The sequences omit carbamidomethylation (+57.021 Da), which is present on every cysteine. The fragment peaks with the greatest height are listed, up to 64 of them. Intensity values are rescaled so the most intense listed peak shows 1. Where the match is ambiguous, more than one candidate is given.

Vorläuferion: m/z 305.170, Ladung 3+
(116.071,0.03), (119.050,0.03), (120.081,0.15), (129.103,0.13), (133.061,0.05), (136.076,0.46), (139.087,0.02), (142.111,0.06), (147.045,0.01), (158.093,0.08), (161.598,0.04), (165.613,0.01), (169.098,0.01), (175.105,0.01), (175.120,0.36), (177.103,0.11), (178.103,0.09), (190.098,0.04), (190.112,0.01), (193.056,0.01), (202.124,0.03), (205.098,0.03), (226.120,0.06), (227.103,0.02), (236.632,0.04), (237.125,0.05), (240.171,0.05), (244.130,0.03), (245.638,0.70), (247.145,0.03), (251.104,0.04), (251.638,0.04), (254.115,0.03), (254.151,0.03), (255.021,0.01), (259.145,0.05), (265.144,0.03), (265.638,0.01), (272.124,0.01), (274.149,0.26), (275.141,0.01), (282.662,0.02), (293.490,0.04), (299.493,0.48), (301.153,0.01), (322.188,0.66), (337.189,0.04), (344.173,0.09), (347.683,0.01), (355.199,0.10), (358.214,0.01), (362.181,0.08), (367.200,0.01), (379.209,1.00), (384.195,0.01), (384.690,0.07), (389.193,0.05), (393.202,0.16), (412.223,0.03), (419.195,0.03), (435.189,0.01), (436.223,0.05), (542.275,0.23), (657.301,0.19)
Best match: KKDYGFR - 0.99
Chemical formula: C42H64N12O11; Intensity explained: 69%; Source protein: KN motif and ankyrin repeat domain-containing protein 4 (KANK4, Q5T7N3); Position in protein: 647-653; Organism: Homo sapiens; Observed mass: 912.488 Da
Explained peaks:
m/z 120.081: immonium F
m/z 129.103: b2 2+
m/z 136.076: immonium Y
m/z 158.093: y1-NH3
m/z 161.598: y2 2+
m/z 175.120: y1
m/z 177.103: int(GF-CO)
m/z 178.103: b3-NH3 2+
m/z 190.112: y3 2+
m/z 205.098: int(GF)
m/z 240.171: b2-NH3
m/z 244.130: int(KD)
m/z 259.145: b4-H2O 2+
m/z 299.493: parent-NH3 3+
m/z 322.188: y2
m/z 355.199: b3-NH3
m/z 362.181: y3-NH3
m/z 379.209: y3
m/z 384.195: y6-H2O 2+
m/z 384.690: y6-NH3 2+
m/z 393.202: y6 2+
m/z 542.275: y4
m/z 657.301: y5

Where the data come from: The sample material stems from Homo sapiens. The proteins underwent trypsin digestion. Fragmentation was done with HCD.